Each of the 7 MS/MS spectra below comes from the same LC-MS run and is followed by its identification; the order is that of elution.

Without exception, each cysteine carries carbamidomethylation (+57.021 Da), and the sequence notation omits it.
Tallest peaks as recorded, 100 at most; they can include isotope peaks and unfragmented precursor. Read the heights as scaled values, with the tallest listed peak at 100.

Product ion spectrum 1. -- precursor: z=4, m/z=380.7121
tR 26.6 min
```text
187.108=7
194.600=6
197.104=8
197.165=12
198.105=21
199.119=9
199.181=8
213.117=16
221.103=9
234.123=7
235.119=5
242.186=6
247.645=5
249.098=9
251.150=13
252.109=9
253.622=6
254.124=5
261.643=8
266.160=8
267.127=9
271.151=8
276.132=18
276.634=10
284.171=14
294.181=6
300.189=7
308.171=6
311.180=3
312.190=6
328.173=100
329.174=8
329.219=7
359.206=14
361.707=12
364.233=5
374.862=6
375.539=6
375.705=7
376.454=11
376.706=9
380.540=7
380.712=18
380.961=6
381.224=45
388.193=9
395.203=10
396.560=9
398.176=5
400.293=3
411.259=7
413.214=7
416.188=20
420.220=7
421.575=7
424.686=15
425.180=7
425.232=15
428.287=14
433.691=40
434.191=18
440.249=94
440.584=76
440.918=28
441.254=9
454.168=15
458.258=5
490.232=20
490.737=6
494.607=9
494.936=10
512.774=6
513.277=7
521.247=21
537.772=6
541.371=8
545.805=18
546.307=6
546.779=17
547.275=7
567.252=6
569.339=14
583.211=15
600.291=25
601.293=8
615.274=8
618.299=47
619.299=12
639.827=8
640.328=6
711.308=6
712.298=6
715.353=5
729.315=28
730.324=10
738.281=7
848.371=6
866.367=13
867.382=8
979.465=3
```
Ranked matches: {"KLSVLIHNSDEHK": "99%"}
Precursor mass error: +2.5 ppm; Matched intensity: 33%; Organism: Homo sapiens; Stretches of unproven order: K1-L2, S9-D10, H12-K13
Fragment ions: 284.17 y2+; 413.21 y3+; 615.27 y5+; 729.32 y6+; 866.37 y7+; 433.69 y7++; 979.47 y8+; 490.23 y8++; 546.78 y9++; 639.83 y11++; 242.19 b2+; 329.22 b3+; 428.29 b4+; 541.37 b5+; 266.16 y2-H2O+; 395.20 y3-H2O+; 198.11 y3-H2O++; 711.31 y6-H2O+; 712.30 y6-NH3+; 848.37 y7-H2O+; 424.69 y7-H2O++; 425.18 y7-NH3++; 537.77 y9-H2O++; 312.19 b3-NH3+; 411.26 b4-NH3+; 545.81 b10-NH3++; 400.29 a4+; 376.45 parent-NH3++++; 380.71 parent++++; 300.19 int LSV; 364.23 int LIH; 454.17 int HNSD; 376.71 parent-NH3++++ iso1; 380.96 parent++++ iso1; 434.19 y7++ iso1; 490.74 y8++ iso1; 546.31 b10-NH3++ iso1; 547.28 y9++ iso1; 640.33 y11++ iso1; 730.32 y6+ iso1

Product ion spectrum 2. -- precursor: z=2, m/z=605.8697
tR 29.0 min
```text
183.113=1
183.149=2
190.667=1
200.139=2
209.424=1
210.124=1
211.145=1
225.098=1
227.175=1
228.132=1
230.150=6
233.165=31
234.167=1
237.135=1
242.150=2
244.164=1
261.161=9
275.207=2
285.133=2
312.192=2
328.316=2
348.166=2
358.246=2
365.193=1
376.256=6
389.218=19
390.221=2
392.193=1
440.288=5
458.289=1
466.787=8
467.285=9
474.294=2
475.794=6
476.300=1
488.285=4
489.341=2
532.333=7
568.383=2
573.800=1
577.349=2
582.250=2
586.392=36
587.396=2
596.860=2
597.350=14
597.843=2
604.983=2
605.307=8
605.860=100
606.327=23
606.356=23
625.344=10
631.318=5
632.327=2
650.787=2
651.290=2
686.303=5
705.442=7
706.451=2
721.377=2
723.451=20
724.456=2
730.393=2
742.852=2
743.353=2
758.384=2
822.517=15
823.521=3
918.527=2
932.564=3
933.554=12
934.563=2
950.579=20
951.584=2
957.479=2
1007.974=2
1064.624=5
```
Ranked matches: {"FIQVHPITKK": "99%"}
Precursor mass error: +1.2 ppm; Matched intensity: 58%; Organism: Homo sapiens; Stretches of unproven order: none
Fragment ions: 275.21 y2+; 376.26 y3+; 489.34 y4+; 586.39 y5+; 723.45 y6+; 822.52 y7+; 950.58 y8+; 475.79 y8++; 532.33 y9++; 261.16 b2+; 389.22 b3+; 488.29 b4+; 625.34 b5+; 1064.62 b9+; 358.25 y3-H2O+; 568.38 y5-H2O+; 705.44 y6-H2O+; 932.56 y8-H2O+; 933.55 y8-NH3+; 466.79 y8-H2O++; 467.29 y8-NH3++; 918.53 b8-H2O+; 233.17 a2+; 596.86 parent-H2O++; 597.35 parent-NH3++; 183.15 int PI-CO; 200.14 int QV-CO; 211.15 int PI; 228.13 int QV; 230.15 int TK; 237.14 int VH; 242.15 int IQ; 312.19 int PIT; 365.19 int QVH; 440.29 int PITK; 234.17 a2+ iso1; 390.22 b3+ iso1; 476.30 y8++ iso1; 587.40 y5+ iso1; 706.45 y6-H2O+ iso1; 724.46 y6+ iso1; 823.52 y7+ iso1; 934.56 y8-NH3+ iso1; 951.58 y8+ iso1

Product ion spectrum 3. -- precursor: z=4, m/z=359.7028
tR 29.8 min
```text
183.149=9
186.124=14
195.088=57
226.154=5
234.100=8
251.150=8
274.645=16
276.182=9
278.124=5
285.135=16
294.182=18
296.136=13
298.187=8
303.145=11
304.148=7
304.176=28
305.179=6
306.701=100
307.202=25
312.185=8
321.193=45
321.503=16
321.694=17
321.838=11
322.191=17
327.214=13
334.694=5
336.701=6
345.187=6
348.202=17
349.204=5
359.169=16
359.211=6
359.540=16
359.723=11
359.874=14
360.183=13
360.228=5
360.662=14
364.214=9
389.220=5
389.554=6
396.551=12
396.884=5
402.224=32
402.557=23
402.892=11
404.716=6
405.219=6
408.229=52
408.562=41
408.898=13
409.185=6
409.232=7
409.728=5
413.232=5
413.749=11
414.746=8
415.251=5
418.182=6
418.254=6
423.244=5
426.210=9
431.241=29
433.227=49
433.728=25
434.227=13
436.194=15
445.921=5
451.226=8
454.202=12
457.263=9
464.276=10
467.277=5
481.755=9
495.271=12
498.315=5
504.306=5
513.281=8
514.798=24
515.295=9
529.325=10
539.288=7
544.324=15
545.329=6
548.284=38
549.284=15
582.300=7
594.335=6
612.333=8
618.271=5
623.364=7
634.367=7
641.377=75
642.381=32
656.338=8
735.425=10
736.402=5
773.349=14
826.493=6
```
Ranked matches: {"[Carbamyl]-GIGHTTGKPLHFK": "99%"}
Precursor mass error: +6.2 ppm; Matched intensity: 35%; Organism: Homo sapiens; Stretches of unproven order: G7-K8, F12-K13
Fragment ions: 294.18 y2+; 431.24 y3+; 544.32 y4+; 641.38 y5+; 321.19 y5++; 826.49 y7+; 413.75 y7++; 464.28 y8++; 514.80 y9++; 389.22 y10+++; 408.23 y11+++; 445.92 y12+++; 334.69 y12++++; 413.23 y3-H2O+; 186.12 a2+; 278.12 int GHT-H2O; 296.14 int GHT; 348.20 int PLH; 495.27 int PLHF; 321.69 y5++ iso1; 349.20 int PLH iso1; 389.55 y10+++ iso1; 408.56 y11+++ iso1; 408.90 y11+++ iso2; 409.23 y11+++ iso3; 515.30 y9++ iso1; 545.33 y4+ iso1; 642.38 y5+ iso1

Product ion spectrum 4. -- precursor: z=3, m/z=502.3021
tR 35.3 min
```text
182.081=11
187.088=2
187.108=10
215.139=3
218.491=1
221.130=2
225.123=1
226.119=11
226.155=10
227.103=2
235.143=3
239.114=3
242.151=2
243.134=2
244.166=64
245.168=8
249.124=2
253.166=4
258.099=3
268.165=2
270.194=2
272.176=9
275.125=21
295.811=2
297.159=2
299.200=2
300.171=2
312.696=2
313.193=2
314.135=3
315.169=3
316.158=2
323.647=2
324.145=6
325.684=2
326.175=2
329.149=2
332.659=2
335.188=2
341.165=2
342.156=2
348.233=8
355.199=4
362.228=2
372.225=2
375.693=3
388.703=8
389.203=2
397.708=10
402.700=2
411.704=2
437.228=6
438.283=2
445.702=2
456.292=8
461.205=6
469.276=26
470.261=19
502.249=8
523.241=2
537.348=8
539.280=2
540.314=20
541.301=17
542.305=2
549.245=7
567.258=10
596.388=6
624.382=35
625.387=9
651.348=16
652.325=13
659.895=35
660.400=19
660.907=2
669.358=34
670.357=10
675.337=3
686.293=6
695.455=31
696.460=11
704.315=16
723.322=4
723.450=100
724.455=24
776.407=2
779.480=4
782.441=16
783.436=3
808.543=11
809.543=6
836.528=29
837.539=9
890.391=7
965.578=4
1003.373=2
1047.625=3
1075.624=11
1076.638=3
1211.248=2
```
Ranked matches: {"SVLRPAVLQ[Deamidated]APQPK": "98%"}
Precursor mass error: +4.7 ppm; Matched intensity: 66%; Organism: Homo sapiens; Stretches of unproven order: S1-V2, L3-R4, P5-A6, P13-K14
Fragment ions: 244.17 y2+; 372.23 y3+; 469.28 y4+; 235.14 y4++; 540.31 y5+; 669.36 y6+; 782.44 y7+; 659.90 y12++; 187.11 b2+; 456.29 b4+; 624.38 b6+; 312.70 b6++; 723.45 b7+; 362.23 b7++; 836.53 b8+; 965.58 b9+; 226.16 y2-H2O+; 355.20 y3-NH3+; 652.33 y6-NH3+; 438.28 b4-H2O+; 596.39 a6+; 695.46 a7+; 808.54 a8+; 215.14 int LQ[Deamidated]-CO; 226.12 int PQ; 243.13 int LQ[Deamidated]; 268.17 int PAV; 270.19 int LR; 245.17 y2+ iso1; 625.39 b6+ iso1; 660.40 y12++ iso1; 660.91 y12++ iso2; 670.36 y6+ iso1; 696.46 a7+ iso1; 724.46 b7+ iso1; 809.54 a8+ iso1; 837.54 b8+ iso1

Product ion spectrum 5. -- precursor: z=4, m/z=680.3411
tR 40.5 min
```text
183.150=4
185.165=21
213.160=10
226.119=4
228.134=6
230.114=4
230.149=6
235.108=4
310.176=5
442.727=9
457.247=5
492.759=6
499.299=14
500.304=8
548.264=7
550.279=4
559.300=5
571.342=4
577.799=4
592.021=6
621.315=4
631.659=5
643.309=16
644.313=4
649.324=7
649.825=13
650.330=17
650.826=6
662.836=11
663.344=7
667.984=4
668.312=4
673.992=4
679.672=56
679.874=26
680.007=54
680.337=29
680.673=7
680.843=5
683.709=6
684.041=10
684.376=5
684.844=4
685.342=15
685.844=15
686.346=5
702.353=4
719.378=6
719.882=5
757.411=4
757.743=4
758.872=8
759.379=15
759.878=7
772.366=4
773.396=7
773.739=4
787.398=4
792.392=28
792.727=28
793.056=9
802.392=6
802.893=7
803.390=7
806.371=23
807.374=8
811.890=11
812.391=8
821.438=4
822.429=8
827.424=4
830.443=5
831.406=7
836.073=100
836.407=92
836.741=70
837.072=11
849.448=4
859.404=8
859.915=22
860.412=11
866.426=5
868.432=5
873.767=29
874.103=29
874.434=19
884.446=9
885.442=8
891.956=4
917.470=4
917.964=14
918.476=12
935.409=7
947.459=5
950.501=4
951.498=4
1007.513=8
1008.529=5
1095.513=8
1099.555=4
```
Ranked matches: {"VLMGNVPDRGGRPNELEPPMPTWR": "90%"}
Precursor mass error: -6.5 ppm; Matched intensity: 50%; Organism: Homo sapiens; Stretches of unproven order: N5-V6, P7-D8, R9-P13, N14-E17, P19-M20, P21-R24
Fragment ions: 559.30 y4+; 787.40 y6+; 884.45 y7+; 442.73 y7++; 685.34 y11++; 631.66 y16+++; 702.35 y18+++; 773.40 y20+++; 792.39 y21+++; 836.07 y22+++; 873.77 y23+++; 213.16 b2+; 917.96 b17++; 866.43 y7-H2O+; 802.89 y13-H2O++; 831.41 y14-H2O++; 859.92 y15-H2O++; 185.17 a2+; 685.84 y11++ iso1; 686.35 y11++ iso2; 792.73 y21+++ iso1; 793.06 y21+++ iso2; 803.39 y13-H2O++ iso1; 836.41 y22+++ iso1; 836.74 y22+++ iso2; 837.07 y22+++ iso3; 860.41 y15-H2O++ iso1; 874.10 y23+++ iso1; 874.43 y23+++ iso2; 885.44 y7+ iso1

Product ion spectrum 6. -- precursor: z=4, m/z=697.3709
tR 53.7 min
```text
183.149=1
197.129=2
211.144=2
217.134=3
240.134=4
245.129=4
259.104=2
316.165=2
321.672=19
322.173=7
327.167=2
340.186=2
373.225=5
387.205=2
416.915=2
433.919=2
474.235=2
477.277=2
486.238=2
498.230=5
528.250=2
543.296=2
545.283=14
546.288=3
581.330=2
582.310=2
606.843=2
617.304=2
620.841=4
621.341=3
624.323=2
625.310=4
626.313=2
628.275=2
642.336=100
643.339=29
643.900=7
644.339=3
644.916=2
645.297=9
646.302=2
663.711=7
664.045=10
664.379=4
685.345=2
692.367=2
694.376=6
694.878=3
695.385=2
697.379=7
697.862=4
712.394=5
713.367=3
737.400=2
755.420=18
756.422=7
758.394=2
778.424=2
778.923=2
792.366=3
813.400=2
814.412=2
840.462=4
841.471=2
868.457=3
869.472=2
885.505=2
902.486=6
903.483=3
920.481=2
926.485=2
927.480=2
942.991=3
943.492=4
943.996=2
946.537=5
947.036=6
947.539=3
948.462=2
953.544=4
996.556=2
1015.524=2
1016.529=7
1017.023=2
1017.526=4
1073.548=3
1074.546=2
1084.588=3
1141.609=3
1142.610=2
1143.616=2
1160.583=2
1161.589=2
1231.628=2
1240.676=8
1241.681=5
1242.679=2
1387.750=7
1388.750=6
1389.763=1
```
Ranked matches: {"PFKPLEQLMGVFPAASGNFLPPSWR": "99%"}
Precursor mass error: +4.7 ppm; Matched intensity: 75%; Organism: Homo sapiens; Stretches of unproven order: P1-F2, P4-E6, P13-A14, P22-R25
Fragment ions: 545.28 y4+; 642.34 y5+; 321.67 y5++; 755.42 y6+; 902.49 y7+; 1016.53 y8+; 1073.55 y9+; 1160.58 y10+; 1231.63 y11+; 245.13 b2+; 373.23 b3+; 712.39 b6+; 840.46 b7+; 953.54 b8+; 477.28 b8++; 1084.59 b9+; 1141.61 b10+; 1240.68 b11+; 620.84 b11++; 1387.75 b12+; 694.38 b12++; 778.42 b14++; 942.99 b18++; 528.25 y4-NH3+; 624.32 y5-H2O+; 625.31 y5-NH3+; 737.40 y6-H2O+; 217.13 a2+; 183.15 int PL-CO; 211.14 int PL; 240.13 int PAA; 259.10 int SGN; 316.17 int FPA; 327.17 int PAAS; 340.19 int PLE; 387.21 int FPAA; 498.23 int PAASGN; 581.33 int PLEQL; 322.17 y5++ iso1; 546.29 y4+ iso1; 621.34 b11++ iso1; 626.31 y5-NH3+ iso1; 643.34 y5+ iso1; 644.34 y5+ iso2; 694.88 b12++ iso1; 695.39 b12++ iso2; 756.42 y6+ iso1; 778.92 b14++ iso1; 841.47 b7+ iso1; 903.48 y7+ iso1; 943.49 b18++ iso1; 944.00 b18++ iso2; 1017.53 y8+ iso1; 1074.55 y9+ iso1; 1142.61 b10+ iso1; 1143.62 b10+ iso2; 1161.59 y10+ iso1; 1241.68 b11+ iso1; 1242.68 b11+ iso2; 1388.75 b12+ iso1; 1389.76 b12+ iso2

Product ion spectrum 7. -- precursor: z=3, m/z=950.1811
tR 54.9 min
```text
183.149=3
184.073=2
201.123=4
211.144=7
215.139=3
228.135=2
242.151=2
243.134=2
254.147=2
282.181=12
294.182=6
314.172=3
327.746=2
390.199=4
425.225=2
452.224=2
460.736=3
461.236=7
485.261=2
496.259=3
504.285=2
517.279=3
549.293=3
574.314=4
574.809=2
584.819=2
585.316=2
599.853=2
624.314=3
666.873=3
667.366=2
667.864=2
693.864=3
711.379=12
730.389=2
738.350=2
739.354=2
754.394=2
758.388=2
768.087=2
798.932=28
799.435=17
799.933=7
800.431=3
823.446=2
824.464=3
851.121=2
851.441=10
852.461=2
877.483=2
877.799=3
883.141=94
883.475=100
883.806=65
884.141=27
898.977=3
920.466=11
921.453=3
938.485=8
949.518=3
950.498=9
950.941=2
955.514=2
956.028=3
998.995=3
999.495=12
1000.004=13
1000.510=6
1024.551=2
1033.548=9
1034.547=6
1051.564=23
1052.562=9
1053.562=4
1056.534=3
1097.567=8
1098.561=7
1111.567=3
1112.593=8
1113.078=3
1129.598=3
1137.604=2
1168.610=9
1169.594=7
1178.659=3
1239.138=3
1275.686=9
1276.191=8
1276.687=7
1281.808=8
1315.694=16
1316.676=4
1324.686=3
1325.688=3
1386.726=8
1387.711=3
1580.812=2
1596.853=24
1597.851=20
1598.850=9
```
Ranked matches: {"SLPPVMAQNLSIPLAFACLLHLANEK isolated at M+1": "85%", "another sequence or form": "15%"}
Matched intensity: 76%; Organism: Homo sapiens; Stretches of unproven order: S1-L2, P4-N9, S11-I12, P13-L14, C18-L19, N24-K26
Fragment ions: 390.20 y3+; 461.24 y4+; 574.31 y5+; 711.38 y6+; 824.46 y7+; 1097.57 y9+; 549.29 y9++; 1168.61 y10+; 584.82 y10++; 1315.69 y11+; 1386.73 y12+; 693.86 y12++; 1596.85 y14+; 798.93 y14++; 898.98 y16++; 1275.69 y23++; 883.14 y24+++; 201.12 b2+; 938.49 b9+; 1051.56 b10+; 1137.60 b21++; 920.47 b9-H2O+; 921.45 b9-NH3+; 1033.55 b10-H2O+; 183.15 int LP-CO; 211.14 int LP; 228.14 int NL; 282.18 int PLA; 294.18 int PPV; 425.23 int PPVM; 496.26 int PPVMA; 624.31 int PPVMAQ; 585.32 y10++ iso1; 799.44 y14++ iso1; 799.93 y14++ iso2; 800.43 y14++ iso3; 883.48 y24+++ iso1; 883.81 y24+++ iso2; 884.14 y24+++ iso3; 1034.55 b10-H2O+ iso1; 1052.56 b10+ iso1; 1053.56 b10+ iso2; 1276.19 y23++ iso1; 1276.69 y23++ iso2; 1597.85 y14+ iso1; 1598.85 y14+ iso2

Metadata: The biological source of the sample is Homo sapiens. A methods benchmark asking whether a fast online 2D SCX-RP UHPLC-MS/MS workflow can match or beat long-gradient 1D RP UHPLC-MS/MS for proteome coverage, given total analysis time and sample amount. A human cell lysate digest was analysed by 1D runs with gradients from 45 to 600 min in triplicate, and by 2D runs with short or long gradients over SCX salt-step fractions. The sample: run type: fraction series; material: cell lysate tryptic digest; method: 2D SCX-RP UHPLC-MS/MS, short gradients; fraction: SCX 500 mM salt step. For digestion, trypsin was used. Fragmentation by HCD.